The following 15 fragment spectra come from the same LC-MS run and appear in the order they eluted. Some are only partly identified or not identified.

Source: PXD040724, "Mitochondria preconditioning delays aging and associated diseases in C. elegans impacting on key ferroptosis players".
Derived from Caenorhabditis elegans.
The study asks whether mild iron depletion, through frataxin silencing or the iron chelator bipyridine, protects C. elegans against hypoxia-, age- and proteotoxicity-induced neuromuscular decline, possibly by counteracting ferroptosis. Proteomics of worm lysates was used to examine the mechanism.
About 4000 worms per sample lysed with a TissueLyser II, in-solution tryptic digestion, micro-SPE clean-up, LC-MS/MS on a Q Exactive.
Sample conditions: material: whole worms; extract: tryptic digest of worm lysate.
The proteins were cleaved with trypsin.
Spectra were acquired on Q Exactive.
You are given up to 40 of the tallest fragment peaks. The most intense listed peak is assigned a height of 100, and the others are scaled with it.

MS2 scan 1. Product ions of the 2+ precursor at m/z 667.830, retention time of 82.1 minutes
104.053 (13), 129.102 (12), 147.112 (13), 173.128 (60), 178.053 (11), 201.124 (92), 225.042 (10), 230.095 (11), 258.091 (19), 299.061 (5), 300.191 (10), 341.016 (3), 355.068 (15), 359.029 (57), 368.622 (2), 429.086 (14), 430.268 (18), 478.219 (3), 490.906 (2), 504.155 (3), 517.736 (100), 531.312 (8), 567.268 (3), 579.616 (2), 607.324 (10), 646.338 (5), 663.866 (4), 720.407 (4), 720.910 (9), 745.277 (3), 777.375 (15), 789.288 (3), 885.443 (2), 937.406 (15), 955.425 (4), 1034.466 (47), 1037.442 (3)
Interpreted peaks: 147.112 y1 +K | 430.268 y4 +PSV | 531.312 y5 +T | 646.338 y6 +D | 777.375 y7 +M | 937.406 y8 +C[Carbamidomethyl] | 1034.466 y9 +P | 517.736 y9^2+ | 567.268 y10^2+ +V | 201.124 b2 +SI | 300.191 b3 +V | 129.102 y1-H2O | 173.128 a2 | 230.095 int PC[Carbamidomethyl]-CO | 258.091 int PC[Carbamidomethyl] | 504.155 int PC[Carbamidomethyl]MD | 104.053 immonium M
Best match: SIVPC[Carbamidomethyl]MDTPSVK selected as M+1, probability 0.99
Mods: carbamidomethylation on C5
Monoisotopic mass: 1332.6418 Da

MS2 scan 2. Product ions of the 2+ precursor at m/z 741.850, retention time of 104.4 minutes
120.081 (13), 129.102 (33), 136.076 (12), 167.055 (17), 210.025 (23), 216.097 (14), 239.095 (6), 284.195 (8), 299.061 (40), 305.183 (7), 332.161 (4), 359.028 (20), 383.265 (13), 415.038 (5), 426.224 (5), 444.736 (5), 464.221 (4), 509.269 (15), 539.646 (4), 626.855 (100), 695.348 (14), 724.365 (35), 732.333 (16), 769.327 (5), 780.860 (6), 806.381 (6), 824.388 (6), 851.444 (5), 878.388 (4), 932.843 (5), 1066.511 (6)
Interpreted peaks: 305.183 y3 +TGK | 509.269 y5 +GF | 695.348 y6 +W | 1066.511 y9 +GWQ | 216.097 b2 +QS | 129.102 y1-H2O | 806.381 y7-NH3 | 769.327 b7-H2O | 732.333 parent-H2O^2+ | 120.081 immonium F
Best match: QSAEGWQWGFTGK selected as M+1, probability 0.90
Mods: none
Monoisotopic mass: 1480.6735 Da
Protein's organism: Caenorhabditis elegans

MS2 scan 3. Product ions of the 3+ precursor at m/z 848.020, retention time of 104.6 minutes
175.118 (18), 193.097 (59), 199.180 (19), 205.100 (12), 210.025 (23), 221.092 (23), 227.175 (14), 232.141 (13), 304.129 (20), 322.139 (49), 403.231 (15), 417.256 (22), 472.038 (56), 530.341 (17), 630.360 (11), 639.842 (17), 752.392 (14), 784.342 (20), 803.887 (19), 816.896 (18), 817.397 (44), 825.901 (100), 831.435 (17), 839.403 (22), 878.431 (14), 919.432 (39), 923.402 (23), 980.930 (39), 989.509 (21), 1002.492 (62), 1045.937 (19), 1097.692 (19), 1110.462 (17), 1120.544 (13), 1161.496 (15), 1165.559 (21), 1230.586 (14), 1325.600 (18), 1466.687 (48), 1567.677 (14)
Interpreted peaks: 175.118 y1 +R | 232.141 y2 +G | 417.256 y4 +GK | 530.341 y5 +L | 831.435 y8 +ADD | 1002.492 y10 +GN | 1165.559 y11 +Y | 1325.600 y12 +C[Carbamidomethyl] | 1567.677 y14 +NQ | 784.342 y14^2+ | 923.402 y16^2+ +FM | 980.930 y17^2+ +N[Deamidated] | 1161.496 y20^2+ +TME | 221.092 b2 +GY | 322.139 b3 +T | 304.129 b3-H2O | 193.097 a2
Best match: GYTMEN[Deamidated]FMNQC[Carbamidomethyl]YGNADDLGKGR, probability 0.55 / GYTMENFMNQC[Carbamidomethyl]YGNADDLGKGR selected as M+1, probability 0.35
The 1 Da shift has two readings: isotope or deamidation.
Protein's organism: Caenorhabditis elegans

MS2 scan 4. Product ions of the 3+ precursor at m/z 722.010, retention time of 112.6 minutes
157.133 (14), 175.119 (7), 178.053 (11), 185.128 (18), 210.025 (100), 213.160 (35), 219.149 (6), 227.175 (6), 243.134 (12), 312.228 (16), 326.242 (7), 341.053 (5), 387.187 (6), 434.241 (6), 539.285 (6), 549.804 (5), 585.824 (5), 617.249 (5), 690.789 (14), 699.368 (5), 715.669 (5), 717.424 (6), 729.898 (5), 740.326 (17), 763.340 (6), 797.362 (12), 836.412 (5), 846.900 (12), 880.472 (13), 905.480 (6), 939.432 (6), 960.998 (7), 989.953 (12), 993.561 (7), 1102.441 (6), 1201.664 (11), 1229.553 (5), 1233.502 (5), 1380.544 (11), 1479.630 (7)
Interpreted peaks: 175.119 y1 +R | 763.340 y6 | 1102.441 y9 +DSH | 1233.502 y10 +M | 617.249 y10^2+ | 1380.544 y11 +F | 690.789 y11^2+ | 1479.630 y12 +V | 740.326 y12^2+ | 939.432 y16^2+ | 989.953 y17^2+ +T | 185.128 b2 +LA | 157.133 a2 | 715.669 parent-H2O^3+ | 312.228 int VIV | 387.187 int TGEV
Best match: LATGEVIVFMDSHC[Carbamidomethyl]EVAER selected as M+1, probability 0.90
Mods: carbamidomethylation on C14
Monoisotopic mass: 2162.0136 Da
Protein's organism: Caenorhabditis elegans

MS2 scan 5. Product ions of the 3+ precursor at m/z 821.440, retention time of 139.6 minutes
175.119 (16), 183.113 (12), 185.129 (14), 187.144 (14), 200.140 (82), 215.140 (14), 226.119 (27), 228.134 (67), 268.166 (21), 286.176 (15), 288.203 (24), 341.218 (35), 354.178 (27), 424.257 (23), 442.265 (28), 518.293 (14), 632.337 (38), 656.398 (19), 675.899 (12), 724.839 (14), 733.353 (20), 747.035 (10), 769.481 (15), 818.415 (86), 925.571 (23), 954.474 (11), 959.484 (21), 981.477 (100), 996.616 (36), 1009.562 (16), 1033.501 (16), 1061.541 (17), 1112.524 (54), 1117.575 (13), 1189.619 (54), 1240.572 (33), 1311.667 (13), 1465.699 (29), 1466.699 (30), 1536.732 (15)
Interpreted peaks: 175.119 y1 +R | 288.203 y2 +L | 518.293 y4 +TE | 632.337 y5 +N | 818.415 y6 +W | 981.477 y7 +Y | 1112.524 y8 +M | 1240.572 y9 +Q | 1465.699 y11 +PQ | 733.353 y11^2+ | 1536.732 y12 +A | 1117.575 y18^2+ | 228.134 b2 +NL | 341.218 b3 +I | 442.265 b4 +T | 925.571 b8 | 996.616 b9 +A | 724.839 y11-NH3^2+ | 424.257 b4-H2O | 200.140 a2 | 187.144 int IT-CO | 215.140 int IT | 226.119 int PQ | 354.178 int PQQ | 1466.699 y11 M+1
Best match: NLITLKLEAPQQMYWNTELR selected as M+1, probability 0.98
Mods: none
Monoisotopic mass: 2460.2835 Da

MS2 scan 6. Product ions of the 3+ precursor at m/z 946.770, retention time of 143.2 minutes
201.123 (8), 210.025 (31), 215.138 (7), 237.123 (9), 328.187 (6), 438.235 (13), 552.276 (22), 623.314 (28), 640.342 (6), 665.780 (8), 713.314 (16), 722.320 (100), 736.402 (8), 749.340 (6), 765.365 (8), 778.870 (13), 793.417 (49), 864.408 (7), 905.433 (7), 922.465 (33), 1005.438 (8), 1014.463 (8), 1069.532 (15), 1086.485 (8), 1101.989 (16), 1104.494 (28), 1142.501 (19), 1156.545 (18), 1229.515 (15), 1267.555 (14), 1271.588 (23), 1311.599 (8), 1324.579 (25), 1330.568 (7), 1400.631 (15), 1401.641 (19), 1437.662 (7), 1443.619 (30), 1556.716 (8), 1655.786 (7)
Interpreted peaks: 438.235 y4 | 552.276 y5 +N | 623.314 y6 +A | 736.402 y7 +L | 793.417 y8 +G | 922.465 y9 +E | 1069.532 y10 +F | 1271.588 y12 +DS | 1400.631 y13 +E | 1005.438 b8 | 1104.494 b9 +V | 1267.555 b10 +Y | 1324.579 b11 +G | 1437.662 b12 +I | 905.433 y9-NH3 | 1086.485 b9-H2O | 201.123 int TV | 1401.641 y13 M+1
Best match: MALYHQC[Carbamidomethyl]TVYGIEDSFEGLANGSFK selected as M+1, probability 0.99
Mods: carbamidomethylation on C7
Monoisotopic mass: 2836.2837 Da
Protein's organism: Caenorhabditis elegans

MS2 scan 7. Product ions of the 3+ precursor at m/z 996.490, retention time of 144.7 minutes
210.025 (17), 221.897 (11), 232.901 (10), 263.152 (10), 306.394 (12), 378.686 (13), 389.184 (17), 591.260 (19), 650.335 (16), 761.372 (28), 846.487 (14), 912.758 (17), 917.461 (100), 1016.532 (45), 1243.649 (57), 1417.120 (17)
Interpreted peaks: 591.260 y5 | 761.372 y7 +AV | 917.461 y9 +GV | 1016.532 y10 +V | 1243.649 y12 +NL
Best match: KHPDQFIEC[Carbamidomethyl]FIAEQNLVGVAVGAQC[Carbamidomethyl]R selected as M+1, probability 0.40 / KHPDQFIEC[Carbamidomethyl]FIAEQN[Deamidated]LVGVAVGAQC[Carbamidomethyl]R, probability 0.05 / KHPDQ[Deamidated]FIEC[Carbamidomethyl]FIAEQNLVGVAVGAQC[Carbamidomethyl]R, probability 0.05 / KHPDQFIEC[Carbamidomethyl]FIAEQ[Deamidated]NLVGVAVGAQC[Carbamidomethyl]R, probability 0.05 / none of these, probability 0.45
The 1 Da shift has two readings: isotope or deamidation.

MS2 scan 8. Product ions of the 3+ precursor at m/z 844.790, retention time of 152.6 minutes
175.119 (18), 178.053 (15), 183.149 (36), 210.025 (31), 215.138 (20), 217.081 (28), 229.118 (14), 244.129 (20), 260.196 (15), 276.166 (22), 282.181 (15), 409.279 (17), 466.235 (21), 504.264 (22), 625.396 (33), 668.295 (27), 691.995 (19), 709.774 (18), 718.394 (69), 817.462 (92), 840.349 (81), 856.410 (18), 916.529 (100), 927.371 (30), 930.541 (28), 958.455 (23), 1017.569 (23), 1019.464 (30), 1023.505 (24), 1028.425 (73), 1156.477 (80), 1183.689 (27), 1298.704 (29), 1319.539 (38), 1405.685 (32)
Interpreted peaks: 260.196 y2 +IK | 504.264 y4 +DE | 718.394 y6 +TI | 817.462 y7 +V | 916.529 y8 +V | 1183.689 y11 +GPI | 1298.704 y12 +D | 625.396 b5 | 930.541 b8 +TGF | 1017.569 b9 +S | 1405.685 b13 | 409.279 int PIVV
Best match: LRELLTGFSSEDGPIVVTIDEIK selected as M+1, probability 0.99
Mods: none
Monoisotopic mass: 2530.3530 Da
Protein's organism: Caenorhabditis elegans

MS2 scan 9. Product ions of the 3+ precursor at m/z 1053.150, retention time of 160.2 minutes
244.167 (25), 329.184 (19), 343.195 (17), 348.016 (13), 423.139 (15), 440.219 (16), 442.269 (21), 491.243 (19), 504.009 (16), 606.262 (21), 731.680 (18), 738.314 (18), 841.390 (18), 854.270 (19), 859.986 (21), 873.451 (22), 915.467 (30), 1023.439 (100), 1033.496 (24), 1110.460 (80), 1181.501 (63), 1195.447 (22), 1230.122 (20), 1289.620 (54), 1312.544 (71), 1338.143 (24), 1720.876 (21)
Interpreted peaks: 491.243 y4 | 606.262 y5 +D | 1023.439 y9 | 1110.460 y10 +S | 1181.501 y11 +A | 1312.544 y12 +M | 343.195 b4 | 442.269 b5 +V | 1033.496 b10 | 244.167 a3
Best match: AISAVQDSFNPNDIATTVMASGTQMDQMGR selected as M+1, probability 0.65 / AISAVQDSFNPN[Deamidated]DIATTVMASGTQMDQMGR, probability 0.20 / none of these, probability 0.15
The 1 Da shift has two readings: isotope or deamidation.
Protein's organism: Caenorhabditis elegans

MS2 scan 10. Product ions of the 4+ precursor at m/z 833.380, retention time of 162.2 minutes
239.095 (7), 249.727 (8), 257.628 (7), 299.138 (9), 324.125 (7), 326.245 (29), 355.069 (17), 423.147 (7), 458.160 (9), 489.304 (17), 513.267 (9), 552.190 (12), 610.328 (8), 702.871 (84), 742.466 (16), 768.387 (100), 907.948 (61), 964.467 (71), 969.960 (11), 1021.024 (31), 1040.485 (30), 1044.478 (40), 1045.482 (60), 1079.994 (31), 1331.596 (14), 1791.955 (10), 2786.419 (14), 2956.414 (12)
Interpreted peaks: 742.466 y6 | 610.328 y10^2+ | 702.871 y12^2+ +GQ | 768.387 y13^2+ +M | 964.467 y16^2+ +NFM | 1044.478 y17^2+ +C[Carbamidomethyl] | 1079.994 y18^2+ +A | 326.245 b3 +VLL | 489.304 b4 +Y | 1040.485 b9
Best match: VLLYYGDTDMAC[Carbamidomethyl]NFMMGQQFSDQLGLRR selected as M+1, probability 0.90
Mods: carbamidomethylation on C12
Monoisotopic mass: 3328.5137 Da
Protein's organism: Caenorhabditis elegans

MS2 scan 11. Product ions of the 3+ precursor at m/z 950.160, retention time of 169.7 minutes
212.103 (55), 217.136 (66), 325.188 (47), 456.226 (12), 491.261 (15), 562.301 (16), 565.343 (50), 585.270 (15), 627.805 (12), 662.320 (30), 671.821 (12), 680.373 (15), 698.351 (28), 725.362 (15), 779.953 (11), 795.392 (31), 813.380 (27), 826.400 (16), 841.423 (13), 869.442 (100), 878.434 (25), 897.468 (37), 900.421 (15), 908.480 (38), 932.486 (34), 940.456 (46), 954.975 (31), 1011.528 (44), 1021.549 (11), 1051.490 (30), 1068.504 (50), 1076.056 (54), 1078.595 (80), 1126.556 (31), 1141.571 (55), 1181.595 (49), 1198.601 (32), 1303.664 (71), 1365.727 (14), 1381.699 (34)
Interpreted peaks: 491.261 y4 | 562.301 y5 +A | 725.362 y6 +Y | 826.400 y7 +T | 940.456 y8 +N | 1068.504 y9 +Q | 1181.595 y10 +L | 1381.699 y12 +SL | 1051.490 y9-NH3
Best match: IVPPIFDSNQLNQSLLQNTYATGWK selected as M+1, probability 0.50 / IVPPIFDSNQLN[Deamidated]QSLLQNTYATGWK, probability 0.20 / IVPPIFDSN[Deamidated]QLNQSLLQNTYATGWK, probability 0.15 / none of these, probability 0.15
The 1 Da shift has two readings: isotope or deamidation.

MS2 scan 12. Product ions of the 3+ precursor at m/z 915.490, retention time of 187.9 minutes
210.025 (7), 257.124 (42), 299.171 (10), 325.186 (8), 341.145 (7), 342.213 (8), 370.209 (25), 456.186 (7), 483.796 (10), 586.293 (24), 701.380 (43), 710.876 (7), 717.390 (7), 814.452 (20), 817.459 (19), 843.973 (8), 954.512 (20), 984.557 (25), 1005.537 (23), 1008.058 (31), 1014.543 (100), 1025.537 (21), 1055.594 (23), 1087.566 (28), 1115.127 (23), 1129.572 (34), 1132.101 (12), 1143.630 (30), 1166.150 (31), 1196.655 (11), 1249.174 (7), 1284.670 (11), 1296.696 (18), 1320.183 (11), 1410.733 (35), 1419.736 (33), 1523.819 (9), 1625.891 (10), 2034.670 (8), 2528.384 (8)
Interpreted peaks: 817.459 y6 | 954.512 y7 +H | 1025.537 y8 +A | 1296.696 y11 +TGL | 1410.733 y12 +N | 1523.819 y13 +L | 1087.566 y19^2+ | 257.124 b3 +GAQ | 370.209 b4 +L | 717.390 b7 +LSF | 814.452 b8 +P | 1005.537 y18-NH3^2+ | 342.213 a4
Best match: GAQLLSFPSAFTLNTGLAHWETLLR selected as M+1, probability 0.90
Mods: none
Monoisotopic mass: 2742.4493 Da
Protein's organism: Caenorhabditis elegans

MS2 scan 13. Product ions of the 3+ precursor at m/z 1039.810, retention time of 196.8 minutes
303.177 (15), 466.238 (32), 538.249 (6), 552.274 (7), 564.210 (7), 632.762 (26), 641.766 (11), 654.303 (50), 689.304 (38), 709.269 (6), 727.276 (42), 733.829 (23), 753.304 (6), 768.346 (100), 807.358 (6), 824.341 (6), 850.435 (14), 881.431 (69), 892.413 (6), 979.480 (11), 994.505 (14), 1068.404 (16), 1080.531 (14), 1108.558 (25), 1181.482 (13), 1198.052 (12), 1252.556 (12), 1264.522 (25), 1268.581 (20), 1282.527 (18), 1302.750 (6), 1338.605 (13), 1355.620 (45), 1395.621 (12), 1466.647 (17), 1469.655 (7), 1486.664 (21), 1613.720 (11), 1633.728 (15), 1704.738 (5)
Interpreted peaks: 303.177 y2 +QR | 466.238 y3 +Y | 654.303 y5 +GM | 768.346 y6 +N | 881.431 y7 +I | 994.505 y8 +L | 1108.558 y9 +N | 1268.581 y10 +C[Carbamidomethyl] | 1355.620 y11 +S | 1486.664 y12 +M | 1633.728 y13 +F | 564.210 b4-NH3 | 727.276 b5-NH3 | 1068.404 b8-NH3 | 1181.482 b9-NH3 | 1282.527 b10-NH3 | 641.766 b10-NH3^2+ | 1395.621 b11-NH3 | 1466.647 b12-NH3 | 733.829 b12-NH3^2+ | 1613.720 b13-NH3 | 807.358 b13-NH3^2+
Best match: C[Carbamidomethyl]EYKYPEDLTLAFMSC[Carbamidomethyl]NLINGMYQR selected as M+1, probability 0.99
Mods: carbamidomethylation on C1 and carbamidomethylation on C16
Monoisotopic mass: 3115.3912 Da
Protein's organism: Caenorhabditis elegans

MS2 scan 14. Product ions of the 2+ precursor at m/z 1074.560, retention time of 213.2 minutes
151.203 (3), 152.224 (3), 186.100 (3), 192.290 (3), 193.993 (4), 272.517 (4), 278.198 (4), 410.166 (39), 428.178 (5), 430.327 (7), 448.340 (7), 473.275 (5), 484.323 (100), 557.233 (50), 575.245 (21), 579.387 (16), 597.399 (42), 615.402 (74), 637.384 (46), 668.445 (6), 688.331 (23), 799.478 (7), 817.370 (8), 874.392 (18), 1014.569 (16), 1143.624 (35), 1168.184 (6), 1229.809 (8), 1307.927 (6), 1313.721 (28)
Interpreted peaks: 484.323 y4 | 597.399 y5 +L | 668.445 y6 +A | 799.478 y7 +M | 1014.569 y9 +SQ | 1143.624 y10 +E | 1313.721 y12 +GI | 428.178 b4-NH3 | 575.245 b5-NH3 | 688.331 b6-NH3 | 817.370 b7-NH3 | 874.392 b8-NH3
Best match: QTQSFLEGIESQMALPVLR selected as M+1, probability 0.75 / QTQ[Deamidated]SFLEGIESQMALPVLR, probability 0.10 / none of these, probability 0.15
The 1 Da shift has two readings: isotope or deamidation.
Protein's organism: Caenorhabditis elegans

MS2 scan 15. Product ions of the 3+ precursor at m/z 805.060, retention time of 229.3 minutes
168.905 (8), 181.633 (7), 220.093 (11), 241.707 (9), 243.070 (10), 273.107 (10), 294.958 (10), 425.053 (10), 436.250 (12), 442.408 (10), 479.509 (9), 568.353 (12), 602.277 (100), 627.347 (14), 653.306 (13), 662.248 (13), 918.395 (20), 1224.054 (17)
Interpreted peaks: 220.093 y2 +SN | 602.277 y6
Best match: SVVDEVIALYIDATYSAPPSTSN selected as M+1, probability 0.60 / none of these, probability 0.40